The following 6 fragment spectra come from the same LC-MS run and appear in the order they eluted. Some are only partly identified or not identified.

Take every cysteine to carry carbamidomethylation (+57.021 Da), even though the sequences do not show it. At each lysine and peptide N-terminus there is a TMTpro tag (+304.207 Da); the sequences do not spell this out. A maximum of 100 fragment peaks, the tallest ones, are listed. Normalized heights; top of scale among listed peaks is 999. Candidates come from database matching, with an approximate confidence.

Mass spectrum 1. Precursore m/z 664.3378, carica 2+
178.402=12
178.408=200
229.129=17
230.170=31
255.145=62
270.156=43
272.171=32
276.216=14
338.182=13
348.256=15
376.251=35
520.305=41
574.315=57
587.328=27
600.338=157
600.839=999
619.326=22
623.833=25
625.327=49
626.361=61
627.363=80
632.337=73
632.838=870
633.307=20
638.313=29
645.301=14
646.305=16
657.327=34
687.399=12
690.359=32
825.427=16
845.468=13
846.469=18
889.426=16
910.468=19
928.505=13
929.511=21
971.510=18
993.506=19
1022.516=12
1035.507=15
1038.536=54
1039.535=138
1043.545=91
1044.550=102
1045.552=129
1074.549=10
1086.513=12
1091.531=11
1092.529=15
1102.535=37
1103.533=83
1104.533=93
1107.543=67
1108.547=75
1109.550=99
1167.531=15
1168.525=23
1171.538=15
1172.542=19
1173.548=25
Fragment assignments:
272.17 → y2 +PR
690.36 → y6
376.25 → b1 +A
638.31 → b3 +M(ox)D
255.15 → y2-NH3
626.36 → y6-CH4SO
574.32 → b3-CH4SO
687.40 → b4-CH4SO
845.47 → b6-CH4SO
348.26 → a1
632.34 → prec-CH4SO++
Sequences that fit:
* AM(ox)DISAM(ox)PR (90%)

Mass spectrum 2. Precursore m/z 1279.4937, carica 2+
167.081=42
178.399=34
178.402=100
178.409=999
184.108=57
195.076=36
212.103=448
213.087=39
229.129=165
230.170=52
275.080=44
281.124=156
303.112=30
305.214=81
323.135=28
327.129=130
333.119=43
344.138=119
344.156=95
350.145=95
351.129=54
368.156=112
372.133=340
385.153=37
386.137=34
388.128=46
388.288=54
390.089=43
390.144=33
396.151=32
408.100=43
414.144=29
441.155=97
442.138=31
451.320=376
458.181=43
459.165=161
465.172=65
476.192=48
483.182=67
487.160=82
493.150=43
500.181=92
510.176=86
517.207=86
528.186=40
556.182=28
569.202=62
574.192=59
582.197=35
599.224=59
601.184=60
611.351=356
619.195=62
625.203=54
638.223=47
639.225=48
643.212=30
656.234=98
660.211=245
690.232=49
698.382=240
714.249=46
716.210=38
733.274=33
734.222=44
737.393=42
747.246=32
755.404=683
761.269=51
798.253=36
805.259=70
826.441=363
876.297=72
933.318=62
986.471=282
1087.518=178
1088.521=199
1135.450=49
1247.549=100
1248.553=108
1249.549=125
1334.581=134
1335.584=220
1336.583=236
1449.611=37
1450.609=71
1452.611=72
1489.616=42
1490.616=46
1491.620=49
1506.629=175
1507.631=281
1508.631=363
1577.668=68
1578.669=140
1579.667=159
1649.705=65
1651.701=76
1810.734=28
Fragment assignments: nothing assigned
Sequences that fit: unknown

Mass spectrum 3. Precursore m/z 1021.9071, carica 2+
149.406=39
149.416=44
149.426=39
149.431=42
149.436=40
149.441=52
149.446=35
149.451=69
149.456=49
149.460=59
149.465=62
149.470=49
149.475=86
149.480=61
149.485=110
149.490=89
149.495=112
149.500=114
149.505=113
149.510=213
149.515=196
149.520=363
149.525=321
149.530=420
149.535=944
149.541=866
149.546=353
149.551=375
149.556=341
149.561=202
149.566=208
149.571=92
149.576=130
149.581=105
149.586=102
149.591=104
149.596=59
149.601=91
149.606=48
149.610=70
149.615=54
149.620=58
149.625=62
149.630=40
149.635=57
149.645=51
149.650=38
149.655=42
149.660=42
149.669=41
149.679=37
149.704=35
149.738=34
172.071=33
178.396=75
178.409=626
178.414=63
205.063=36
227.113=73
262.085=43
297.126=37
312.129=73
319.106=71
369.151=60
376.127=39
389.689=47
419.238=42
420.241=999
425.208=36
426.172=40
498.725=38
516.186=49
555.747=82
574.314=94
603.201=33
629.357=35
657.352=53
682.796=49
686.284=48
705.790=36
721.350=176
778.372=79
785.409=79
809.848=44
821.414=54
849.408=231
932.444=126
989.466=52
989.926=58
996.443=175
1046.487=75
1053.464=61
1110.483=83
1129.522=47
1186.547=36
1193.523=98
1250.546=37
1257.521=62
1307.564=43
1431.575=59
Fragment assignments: nothing assigned
Sequences that fit: no peptide assigned

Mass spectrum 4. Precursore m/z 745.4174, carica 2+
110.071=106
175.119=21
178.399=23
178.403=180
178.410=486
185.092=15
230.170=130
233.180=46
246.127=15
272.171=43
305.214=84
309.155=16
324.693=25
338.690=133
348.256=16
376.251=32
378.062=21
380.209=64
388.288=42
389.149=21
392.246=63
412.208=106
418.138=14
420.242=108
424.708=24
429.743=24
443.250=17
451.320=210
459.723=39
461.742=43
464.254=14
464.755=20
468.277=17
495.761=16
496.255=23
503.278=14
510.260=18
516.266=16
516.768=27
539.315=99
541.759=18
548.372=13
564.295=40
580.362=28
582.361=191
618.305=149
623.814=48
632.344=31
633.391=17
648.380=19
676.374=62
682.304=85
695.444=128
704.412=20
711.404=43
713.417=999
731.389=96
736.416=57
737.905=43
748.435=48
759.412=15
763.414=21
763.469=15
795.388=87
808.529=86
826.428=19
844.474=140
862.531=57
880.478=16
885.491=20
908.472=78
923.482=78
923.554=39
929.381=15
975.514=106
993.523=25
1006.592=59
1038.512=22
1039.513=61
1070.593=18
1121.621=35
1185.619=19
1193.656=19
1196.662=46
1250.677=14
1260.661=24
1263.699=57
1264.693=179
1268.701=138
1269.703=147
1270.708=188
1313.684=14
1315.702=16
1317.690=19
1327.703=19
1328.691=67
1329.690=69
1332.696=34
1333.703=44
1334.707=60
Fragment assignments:
451.32 → y1 +K
582.36 → y2 +M
695.44 → y3 +I
808.53 → y4 +I
923.55 → y5 +D
1070.59 → y6 +M(ox)
420.24 → b1 +D
682.30 → b3 +M(ox)D
795.39 → b4 +I
908.47 → b5 +I
1039.51 → b6 +M
1006.59 → y6-CH4SO
503.28 → b2-CH4SO
618.31 → b3-CH4SO
731.39 → b4-CH4SO
844.47 → b5-CH4SO
975.51 → b6-CH4SO
392.25 → a1
880.48 → a5
713.42 → prec-CH4SO++
736.42 → prec-H2O++
305.21 → cleaved tag
Sequences that fit:
* DM(ox)DIIMK (99%)
Likely co-fragmented peptide: AYHM(ox)VCLDPDMEK, charge 3, m/z 745.04; its peaks: b2 539.32, y2 580.36, b3 676.37, y3 711.40, y4 826.43, y5 923.48, y6 1038.51

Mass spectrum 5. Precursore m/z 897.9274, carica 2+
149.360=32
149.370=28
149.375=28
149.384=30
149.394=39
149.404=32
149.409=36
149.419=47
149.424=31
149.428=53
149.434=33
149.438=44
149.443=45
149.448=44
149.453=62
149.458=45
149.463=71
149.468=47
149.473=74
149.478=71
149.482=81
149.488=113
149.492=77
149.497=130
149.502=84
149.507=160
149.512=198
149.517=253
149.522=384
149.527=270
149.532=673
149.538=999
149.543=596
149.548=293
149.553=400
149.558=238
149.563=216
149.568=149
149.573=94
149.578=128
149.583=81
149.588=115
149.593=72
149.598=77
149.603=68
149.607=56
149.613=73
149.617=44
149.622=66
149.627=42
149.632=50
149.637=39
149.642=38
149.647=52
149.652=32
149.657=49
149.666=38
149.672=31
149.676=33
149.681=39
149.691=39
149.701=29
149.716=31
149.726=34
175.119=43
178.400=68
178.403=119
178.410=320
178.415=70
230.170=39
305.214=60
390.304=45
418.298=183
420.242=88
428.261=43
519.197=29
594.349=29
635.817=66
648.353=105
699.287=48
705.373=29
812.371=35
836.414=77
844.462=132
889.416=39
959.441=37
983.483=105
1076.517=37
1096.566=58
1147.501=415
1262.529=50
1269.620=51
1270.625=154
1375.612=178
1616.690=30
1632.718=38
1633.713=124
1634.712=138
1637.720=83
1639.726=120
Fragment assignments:
175.12 → y1 +R
699.29 → y5
812.37 → y6 +I
959.44 → y7 +F
1147.50 → y9 +GM
1262.53 → y10 +D
1375.61 → y11 +L
420.24 → b1 +D
648.35 → b3 +LD
705.37 → b4 +G
836.41 → b5 +M
983.48 → b6 +F
1096.57 → b7 +I
519.20 → y4-NH3
889.42 → prec-NH3++
305.21 → cleaved tag
Sequences that fit:
* DLDGMFIYNCSR (90%)

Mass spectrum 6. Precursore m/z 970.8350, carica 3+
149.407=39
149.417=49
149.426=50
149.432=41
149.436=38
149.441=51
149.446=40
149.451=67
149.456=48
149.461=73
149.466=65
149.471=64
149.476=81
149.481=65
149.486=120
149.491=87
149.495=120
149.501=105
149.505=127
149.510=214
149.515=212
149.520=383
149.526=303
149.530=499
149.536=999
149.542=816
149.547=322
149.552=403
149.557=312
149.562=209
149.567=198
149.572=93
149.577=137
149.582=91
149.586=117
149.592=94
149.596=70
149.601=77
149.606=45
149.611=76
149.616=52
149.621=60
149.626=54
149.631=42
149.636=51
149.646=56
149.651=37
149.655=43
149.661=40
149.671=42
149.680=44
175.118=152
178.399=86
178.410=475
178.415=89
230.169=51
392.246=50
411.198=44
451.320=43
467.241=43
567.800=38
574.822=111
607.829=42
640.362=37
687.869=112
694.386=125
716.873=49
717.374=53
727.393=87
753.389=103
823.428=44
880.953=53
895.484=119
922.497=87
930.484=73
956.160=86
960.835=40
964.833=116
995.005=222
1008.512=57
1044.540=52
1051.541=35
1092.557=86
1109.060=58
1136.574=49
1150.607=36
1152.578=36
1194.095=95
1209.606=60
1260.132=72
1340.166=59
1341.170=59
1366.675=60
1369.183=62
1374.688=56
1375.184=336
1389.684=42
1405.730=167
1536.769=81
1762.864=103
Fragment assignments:
175.12 → y1 +R
694.39 → y6
823.43 → y7 +E
922.50 → y8 +V
1051.54 → y9 +E
1150.61 → y10 +V
1405.73 → y13 +PGT
1536.77 → y14 +M
1762.86 → y16 +PE
1008.51 → y18++ +PR
1092.56 → y20++ +PA
1209.61 → y22++ +FS
1260.13 → y23++ +T
392.25 → b1 +S
640.36 → b3 +TF
727.39 → b4 +S
895.48 → b6 +PA
574.82 → b8++ +PR
687.87 → b10++ +PE
753.39 → b11++ +M
880.95 → b14++ +PGT
930.48 → b15++ +V
995.01 → b16++ +E
1044.54 → b17++ +V
1109.06 → b18++ +E
1152.58 → b19++ +S
1194.10 → b20-H2O++
964.83 → prec-H2O+++
Sequences that fit:
* STFSPAPRPEMPGTVEVESTFLAR (99%)

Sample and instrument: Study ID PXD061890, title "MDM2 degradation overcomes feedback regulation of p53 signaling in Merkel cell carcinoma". The specimen is from Homo sapiens. The sample was digested using trypsin. Instrument: Orbitrap Fusion Lumos; fragmentation: HCD.